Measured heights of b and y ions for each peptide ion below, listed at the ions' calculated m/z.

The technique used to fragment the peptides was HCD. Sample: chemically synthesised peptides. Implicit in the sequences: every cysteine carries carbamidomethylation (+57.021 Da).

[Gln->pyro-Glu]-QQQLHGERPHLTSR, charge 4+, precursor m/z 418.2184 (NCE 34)
175.1190: 11% "y1"
238.6450: 2% "y4++"
240.0979: 25% "b2"
262.1510: 7% "y2"
307.1745: 2% "y5++"
351.5247: 8% "y9+++"
353.1773: 1% "b9+++"
355.7008: 4% "y6++"
363.1987: 33% "y3"
368.1565: 6% "b3"
397.2110: 84% "y10+++"
433.7514: 7% "y7++"
434.9057: 7% "y11+++"
470.2408: 1% "b12+++"
476.2827: 14% "y4"
481.2405: 2% "b4"
498.2727: 7% "y8++"
526.7834: 100% "y9++"
595.3129: 39% "y10++"
597.7917: 2% "b10++"
613.3416: 2% "y5"
651.8549: 3% "y11++"
710.3944: 9% "y6"

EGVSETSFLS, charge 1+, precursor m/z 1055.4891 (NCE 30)
187.0713: 100% "b2"
286.1397: 85% "b3"
373.1718: 74% "b4"
603.2620: 83% "b6"
690.2941: 75% "b7"
837.3625: 34% "b8"

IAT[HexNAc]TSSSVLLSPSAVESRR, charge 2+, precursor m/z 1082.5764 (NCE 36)
175.1190: 100% "y1"
185.1284: 20% "b2"
418.2521: 71% "y3"
657.3804: 18% "y12++"
787.9285: 17% "y15++"
838.4523: 19% "y16++"
901.4850: 59% "y8"
988.5170: 56% "y9"
1101.6011: 18% "y10"
1214.6852: 18% "y11"

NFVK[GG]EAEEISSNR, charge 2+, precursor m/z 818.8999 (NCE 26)
175.1190: 7% "y1"
262.1186: 47% "b2"
289.1619: 7% "y2"
361.1870: 56% "b3"
376.1939: 21% "y3"
463.2259: 76% "y4"
576.3100: 28% "y5"
603.3250: 30% "b4"
638.8101: 46% "y10++"
688.3442: 99% "y11++"
705.3526: 30% "y6"
732.3675: 22% "b5"
761.8784: 79% "y12++"
803.4046: 15% "b6"
834.3952: 40% "y7"
905.4323: 66% "y8"
932.4472: 14% "b7"
1034.4749: 100% "y9"
1061.4899: 11% "b8"
1174.5739: 39% "b9"
1261.6060: 10% "b10"
1276.6128: 81% "y10"
1375.6812: 24% "y11"

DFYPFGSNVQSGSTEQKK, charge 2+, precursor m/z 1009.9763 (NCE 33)
147.1128: 7% "y1"
263.1026: 34% "b2"
275.2078: 9% "y2"
403.2664: 8% "y3"
426.1660: 5% "b3"
523.2188: 5% "b4"
532.3090: 5% "y4"
603.3097: 5% "y11++"
633.3566: 2% "y5"
675.3364: 13% "y13++"
720.3887: 6% "y6"
748.8706: 6% "y14++"
777.4101: 14% "y7"
797.3970: 100% "y15++"
864.4421: 29% "y8"
878.9286: 19% "y16++"
952.4629: 2% "y17++"
992.5007: 24% "y9"
1091.5691: 12% "y10"
1205.6121: 10% "y11"
1292.6440: 9% "y12"
1349.6655: 19% "y13"
1496.7340: 8% "y14"
1593.7867: 16% "y15"

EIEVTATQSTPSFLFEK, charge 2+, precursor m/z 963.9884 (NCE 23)
147.1128: 5% "y1"
243.1339: 9% "b2"
276.1554: 18% "y2"
372.1765: 41% "b3"
423.2238: 32% "y3"
471.2449: 27% "b4"
536.3079: 14% "y4"
572.2926: 27% "b5"
643.3297: 27% "b6"
744.3774: 18% "b7"
778.4037: 27% "y14++"
842.9250: 14% "y15++"
867.4611: 100% "y7"
872.4360: 23% "b8"
959.4680: 18% "b9"
968.5088: 45% "y8"
1055.5408: 86% "y9"
1060.5157: 5% "b10"
1183.5994: 36% "y10"
1284.6471: 77% "y11"
1355.6842: 50% "y12"
1456.7318: 45% "y13"
1555.8003: 9% "y14"

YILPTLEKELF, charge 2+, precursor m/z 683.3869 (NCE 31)
166.0863: 13% "y1"
277.1547: 100% "b2"
279.1703: 5% "y2"
390.2387: 9% "b3"
488.7711: 50% "y8++"
536.3079: 19% "y4"
545.3132: 10% "y9++"
665.3505: 11% "y5"
778.4345: 9% "y6"
879.4822: 12% "y7"
976.5350: 62% "y8"
1087.6034: 10% "b9"
1089.6190: 11% "y9"

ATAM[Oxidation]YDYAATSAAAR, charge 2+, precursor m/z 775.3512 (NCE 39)
173.0921: 20% "b2"
175.1190: 54% "y1"
244.1292: 23% "b3"
246.1561: 11% "y2"
317.1932: 14% "y3"
388.2303: 15% "y4"
391.1646: 16% "b4"
475.2623: 27% "y5"
576.3100: 41% "y6"
647.3471: 72% "y7"
669.2549: 1% "b6"
718.3842: 86% "y8"
881.4476: 100% "y9"
996.4745: 73% "y10"
1159.5378: 65% "y11"
1306.5732: 1% "y12"

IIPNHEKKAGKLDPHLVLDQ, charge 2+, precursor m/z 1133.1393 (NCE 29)
227.1754: 4% "b2"
474.2558: 2% "y4"
575.3300: 2% "b5"
587.3399: 4% "y5"
704.3726: 6% "b6"
724.3988: 4% "y6"
821.4516: 100% "y7"
832.4676: 6% "b7"
839.9730: 6% "b15++"
896.5151: 17% "b16++"
914.5074: 6% "y16++"
936.4785: 3% "y8"
946.0493: 31% "b17++"
960.5625: 6% "b8"
1002.5913: 18% "b18++"
1020.0552: 94% "y18++"
1031.5996: 5% "b9"
1049.5626: 2% "y9"
1060.1047: 40% "b19++"
1076.5973: 5% "y19++"
1088.6211: 4% "b10"
1216.7161: 4% "b11"
1234.6790: 6% "y11"
1305.7162: 9% "y12"
1329.8002: 4% "b12"
1433.8110: 8% "y13"
1444.8270: 76% "b13"
1561.9060: 5% "y14"
1678.9387: 2% "b15"
1690.9486: 3% "y15"